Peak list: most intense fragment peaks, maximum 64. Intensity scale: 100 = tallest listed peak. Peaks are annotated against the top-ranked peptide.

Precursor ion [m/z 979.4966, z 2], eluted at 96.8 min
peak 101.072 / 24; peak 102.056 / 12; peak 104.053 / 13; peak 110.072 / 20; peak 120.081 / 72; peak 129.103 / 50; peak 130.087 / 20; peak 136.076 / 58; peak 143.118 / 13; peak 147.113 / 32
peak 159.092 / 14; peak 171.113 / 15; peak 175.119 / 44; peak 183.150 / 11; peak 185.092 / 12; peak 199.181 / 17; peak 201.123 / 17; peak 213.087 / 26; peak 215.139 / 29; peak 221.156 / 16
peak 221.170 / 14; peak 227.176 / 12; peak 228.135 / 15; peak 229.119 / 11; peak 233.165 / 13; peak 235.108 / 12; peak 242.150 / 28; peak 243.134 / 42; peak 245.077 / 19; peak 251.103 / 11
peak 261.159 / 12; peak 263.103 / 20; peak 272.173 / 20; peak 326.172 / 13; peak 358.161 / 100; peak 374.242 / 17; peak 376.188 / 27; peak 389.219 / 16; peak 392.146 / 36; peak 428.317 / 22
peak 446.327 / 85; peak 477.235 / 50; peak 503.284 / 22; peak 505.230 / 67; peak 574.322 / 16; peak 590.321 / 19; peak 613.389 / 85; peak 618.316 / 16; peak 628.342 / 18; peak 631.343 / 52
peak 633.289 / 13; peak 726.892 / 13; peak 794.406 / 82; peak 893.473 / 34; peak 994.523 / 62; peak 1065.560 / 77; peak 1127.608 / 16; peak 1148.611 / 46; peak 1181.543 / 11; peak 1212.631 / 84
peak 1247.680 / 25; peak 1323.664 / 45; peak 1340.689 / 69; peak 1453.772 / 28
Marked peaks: 147.113 -> y1 | 374.242 -> y3 | 503.284 -> y4 | 574.322 -> y5 | 631.343 -> y6 | 794.406 -> y7 | 893.473 -> y8 | 994.523 -> y9 | 1065.560 -> y10 | 1212.631 -> y11 | 1340.689 -> y12 | 1453.772 -> y13 | 243.134 -> b2 | 358.161 -> b3 | 505.230 -> b4 | 618.316 -> b5 | 129.103 -> y1-H2O | 130.087 -> y1-NH3 | 1323.664 -> y12-NH3 | 215.139 -> a2 | 477.235 -> a4 | 590.321 -> a5 | 201.123 -> int(TV) | 228.135 -> int(QV) | 233.165 -> int(FI-CO) | 235.108 -> int(DF-CO) | 242.150 -> int(IQ) | 245.077 -> int(ED) | 261.159 -> int(FI) | 263.103 -> int(DF) | 376.188 -> int(DFI) | 389.219 -> int(FIQ) | 392.146 -> int(EDF) | 101.072 -> imm Q | 102.056 -> imm E | 120.081 -> imm F | 136.076 -> imm Y
Peptide call: IEDFIQFATVYGAEQVK (prob. 0.99)
Modified residues: none
Formula: C91H136N20O28
Calculated mass: 1956.9833 Da
Intensity explained: 69%
Taxon: Homo sapiens
Neutral mass: 1956.979 Da
Residues whose order the peaks leave open: I1-E2, Q15-V16

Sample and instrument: Sample organism: Homo sapiens. Sample details: material: bladder tissue; method: LC-MS/MS, Q Exactive HF. Proteolysis: trypsin. The fragments were produced by HCD.